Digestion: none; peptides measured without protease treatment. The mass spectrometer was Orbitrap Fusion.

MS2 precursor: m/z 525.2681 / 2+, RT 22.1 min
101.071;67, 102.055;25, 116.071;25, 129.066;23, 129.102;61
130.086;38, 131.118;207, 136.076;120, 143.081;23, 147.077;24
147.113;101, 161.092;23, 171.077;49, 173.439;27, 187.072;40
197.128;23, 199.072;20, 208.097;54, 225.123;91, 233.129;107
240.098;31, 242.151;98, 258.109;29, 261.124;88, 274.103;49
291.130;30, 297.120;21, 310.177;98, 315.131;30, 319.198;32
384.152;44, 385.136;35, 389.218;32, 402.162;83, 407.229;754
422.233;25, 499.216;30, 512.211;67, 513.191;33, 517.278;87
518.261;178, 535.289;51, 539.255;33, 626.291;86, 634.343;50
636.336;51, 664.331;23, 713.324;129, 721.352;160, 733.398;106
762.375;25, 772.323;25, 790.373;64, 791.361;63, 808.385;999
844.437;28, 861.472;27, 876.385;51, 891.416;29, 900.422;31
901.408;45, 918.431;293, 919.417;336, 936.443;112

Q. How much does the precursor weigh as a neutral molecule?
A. Mass (neutral) 1048.522 Da, computed as (m/z − 1.00728) × 2.

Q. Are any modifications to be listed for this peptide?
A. No.

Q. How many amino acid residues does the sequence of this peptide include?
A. Residues: 9.

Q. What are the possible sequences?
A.
1) IQSGEQPYK: 99%

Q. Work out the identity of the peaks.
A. 101.071 imm(Q); 102.055 imm(E); 129.102 y1-H2O; 130.086 y1-NH3; 136.076 imm(Y); 147.113 y1; 187.072 internal-GE; 225.123 b2-NH3; 233.129 internal-PY-CO; 240.098 internal-EQ-H2O; 242.151 b2; 258.109 internal-EQ; 261.124 internal-PY; 274.103 internal-SGE; 297.120 internal-GEQ-H2O; 310.177 y2; 315.131 internal-GEQ; 389.218 y3-H2O; 402.162 internal-QSGE; 407.229 y3; 517.278 y4-H2O; 518.261 y4-NH3; 535.289 y4; 664.331 y5; 721.352 y6; 790.373 y7-H2O; 791.361 y7-NH3; 808.385 y7; 918.431 y8-H2O; 919.417 y8-NH3; 936.443 y8

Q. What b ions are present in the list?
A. b2.